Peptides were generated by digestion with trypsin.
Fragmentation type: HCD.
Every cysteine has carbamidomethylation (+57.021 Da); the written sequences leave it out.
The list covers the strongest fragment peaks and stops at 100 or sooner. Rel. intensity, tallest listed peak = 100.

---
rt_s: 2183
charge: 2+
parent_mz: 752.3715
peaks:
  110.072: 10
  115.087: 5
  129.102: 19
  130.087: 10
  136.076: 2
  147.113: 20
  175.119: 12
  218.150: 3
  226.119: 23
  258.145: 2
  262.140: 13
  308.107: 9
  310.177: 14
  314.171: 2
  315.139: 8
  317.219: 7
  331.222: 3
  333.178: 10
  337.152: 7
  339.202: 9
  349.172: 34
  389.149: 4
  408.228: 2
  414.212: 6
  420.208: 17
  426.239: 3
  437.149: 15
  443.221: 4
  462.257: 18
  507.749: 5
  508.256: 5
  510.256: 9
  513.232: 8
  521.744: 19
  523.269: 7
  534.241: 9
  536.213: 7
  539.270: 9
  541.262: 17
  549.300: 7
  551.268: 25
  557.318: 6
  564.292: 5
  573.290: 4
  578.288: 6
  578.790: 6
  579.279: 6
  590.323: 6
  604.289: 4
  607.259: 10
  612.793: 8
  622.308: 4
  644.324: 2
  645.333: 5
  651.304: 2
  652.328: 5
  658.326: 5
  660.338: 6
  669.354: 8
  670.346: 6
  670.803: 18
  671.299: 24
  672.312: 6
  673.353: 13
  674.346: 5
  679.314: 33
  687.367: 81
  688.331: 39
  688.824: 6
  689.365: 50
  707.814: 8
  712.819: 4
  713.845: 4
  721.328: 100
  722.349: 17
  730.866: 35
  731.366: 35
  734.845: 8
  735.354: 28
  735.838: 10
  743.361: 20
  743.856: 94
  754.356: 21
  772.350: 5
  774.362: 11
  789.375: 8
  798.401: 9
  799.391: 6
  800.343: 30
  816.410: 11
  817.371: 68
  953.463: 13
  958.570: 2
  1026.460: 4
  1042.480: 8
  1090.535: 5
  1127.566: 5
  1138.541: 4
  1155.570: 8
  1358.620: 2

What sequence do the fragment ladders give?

The precursor at m/z 752.3715, charge 2+, has a neutral mass of 1502.728 Da.

y series (read from the C-terminus; start 19.018, water plus a proton):
y1 147.113: +128.095 = K
y2 262.140: +115.027 = D
y3 349.172: +87.032 = S
y4 462.257: +113.085 = L/I
y5 590.323: +128.066 = Q
y6 687.367: +97.044 = P
y7 816.410: +129.043 = E
y8 953.463: +137.053 = H
y9 1090.535: +137.072 = H
Delta mass, final y ion to intact peptide (MH+): 413.20 = an unresolved gap

For the b series, read from the N-terminus and start from a proton (1.007):
b2 315.139: +314.132 = perhaps Q + W (order unknown)
b3 414.212: +99.073 = V
b4 551.268: +137.056 = H
b5 688.331: +137.063 = H
b6 817.371: +129.040 = E
b8 1042.480: +225.109 = perhaps P + Q (order unknown)
b9 1155.570: +113.090 = L/I
Mass difference, last b ion to MH+ minus H2O: 330.16 = an unresolved gap

Result: <gap 314.132>VHHEPQLSDK, incomplete where a mass is shown. Read L as L or I.

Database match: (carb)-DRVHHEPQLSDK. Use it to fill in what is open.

314.132 Da is (carb)-DR, whose residues add up to 314.134.
The peptide's calculated mass is 1502.723 Da.

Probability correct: 99%
Peak assignments:
| m/z | ion |
|---|---|
| 110.072 | imm(H) |
| 129.102 | y1-H2O |
| 130.087 | y1-NH3 |
| 147.113 | y1 |
| 226.119 | PQ internal |
| 262.140 | y2 |
| 315.139 | b2 |
| 339.202 | PQL internal |
| 349.172 | y3 |
| 414.212 | b3 |
| 462.257 | y4 |
| 513.232 | b8-NH3^2+ |
| 521.744 | b8^2+ |
| 534.241 | b4-NH3 |
| 541.262 | PQLSD internal |
| 551.268 | b4 |
| 573.290 | y5-NH3 |
| 578.288 | b9^2+ |
| 578.790 | b9^2+ isotope |
| 590.323 | y5 |
| 612.793 | b10-H2O^2+ |
| 660.338 | a5 |
| 669.354 | y6-H2O |
| 670.346 | y6-NH3 |
| 670.803 | b11-NH3^2+ |
| 671.299 | b5-NH3 |
| 673.353 | y11^2+ |
| 679.314 | b11^2+ |
| 687.367 | y6 |
| 688.331 | b5 |
| 743.361 | parent-H2O^2+ |
| 743.856 | parent-NH3^2+ |
| 789.375 | a6 |
| 798.401 | y7-H2O |
| 799.391 | y7-NH3 |
| 800.343 | b6-NH3 |
| 816.410 | y7 |
| 817.371 | b6 |
| 953.463 | y8 |
| 1042.480 | b8 |
| 1090.535 | y9 |
| 1127.566 | a9 |
| 1138.541 | b9-NH3 |
| 1155.570 | b9 |